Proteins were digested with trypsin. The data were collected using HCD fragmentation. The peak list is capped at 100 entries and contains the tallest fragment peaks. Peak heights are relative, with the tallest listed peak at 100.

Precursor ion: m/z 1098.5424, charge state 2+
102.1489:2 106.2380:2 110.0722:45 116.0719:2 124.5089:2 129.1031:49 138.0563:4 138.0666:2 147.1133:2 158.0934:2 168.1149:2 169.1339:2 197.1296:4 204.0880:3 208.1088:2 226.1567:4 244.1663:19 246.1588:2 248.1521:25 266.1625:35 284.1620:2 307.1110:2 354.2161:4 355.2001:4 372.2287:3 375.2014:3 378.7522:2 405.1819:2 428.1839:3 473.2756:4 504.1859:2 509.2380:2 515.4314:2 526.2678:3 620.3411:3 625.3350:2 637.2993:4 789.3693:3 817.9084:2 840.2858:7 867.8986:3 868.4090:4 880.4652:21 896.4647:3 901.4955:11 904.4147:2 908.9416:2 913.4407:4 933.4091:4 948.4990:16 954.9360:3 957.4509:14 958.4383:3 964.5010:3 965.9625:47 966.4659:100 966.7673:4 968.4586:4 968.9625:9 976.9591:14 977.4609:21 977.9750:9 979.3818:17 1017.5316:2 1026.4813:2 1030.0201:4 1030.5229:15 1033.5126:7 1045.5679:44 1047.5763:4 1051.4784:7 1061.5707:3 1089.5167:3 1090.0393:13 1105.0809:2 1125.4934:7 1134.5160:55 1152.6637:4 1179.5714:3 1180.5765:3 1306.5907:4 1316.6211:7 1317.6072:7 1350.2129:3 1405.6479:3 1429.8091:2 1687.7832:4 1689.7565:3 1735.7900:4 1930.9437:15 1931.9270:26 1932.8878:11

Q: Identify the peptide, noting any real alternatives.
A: HKPVSNQVEC(+57.02)HPYFTQPK
Assignment confidence: 99%

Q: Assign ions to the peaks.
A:
966.4659 y(16)++ 13C
129.1031 y(1)-H2O
965.9625 y(16)++
110.0722 imm. H
266.1625 b(2)
248.1521 b(2)-H2O
880.4652 y(7)
977.4609 b(16)++ 13C
244.1663 y(2)
1930.9437 y(16)
957.4509 y(16)-NH3++
976.9591 b(16)++
1090.0393 parent-NH3++
968.9625 b(16)-NH3++ 13C
1316.6211 b(11)
968.4586 b(16)-NH3++
473.2756 y(4)
1030.0201 y(17)++
1306.5907 y(10)
355.2001 y(3)-NH3
637.2993 internal-PYFTQ
226.1567 y(2)-H2O
354.2161 y(3)-H2O
1405.6479 y(11)
1089.5167 parent-H2O++
620.3411 y(5)
1180.5765 b(10) 13C
372.2287 y(3)
526.2678 internal-PVSNQ
1179.5714 b(10)
867.8986 y(14)++
147.1133 y(1)
625.3350 internal-PVSNQV
904.4147 b(15)-NH3++
1017.5316 y(8)
284.1620 internal-PVS
509.2380 internal-PYFT

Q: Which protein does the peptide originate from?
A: Aldo-keto reductase family 1 member D1 (AKR1D1, P51857), residues 187 to 204.

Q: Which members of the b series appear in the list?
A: b2, b10, b11 and b16.

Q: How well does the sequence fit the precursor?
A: m/z (calc) = 1098.5364; error = +5.5 ppm.